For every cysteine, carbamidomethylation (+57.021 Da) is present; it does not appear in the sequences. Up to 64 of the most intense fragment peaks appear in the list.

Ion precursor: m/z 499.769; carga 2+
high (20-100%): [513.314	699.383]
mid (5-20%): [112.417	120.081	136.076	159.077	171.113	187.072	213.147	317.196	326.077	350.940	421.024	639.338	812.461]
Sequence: DALGEPVAAR (confidence 90%)
Monoisotopic mass: 997.5193 Da | Bond coverage: 4 of 9 | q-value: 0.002 | Protein match: GEX Interacting protein (gei-6, O16310) | Protein positions: 331-340 | Species: Caenorhabditis elegans | Precursor neutral mass: 997.523 Da | Order taken from the database: D1-A2, G4-E5, P6-V7, A8-R10
Ions assigned: a2 at 159.077, internal LG at 171.113, b2 at 187.072, y3 at 317.196, y5 at 513.314, y7 at 699.383, y8 at 812.461

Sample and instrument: Source species: Caenorhabditis elegans. The protein sample was treated with trypsin for digestion. Measured on Q Exactive Plus.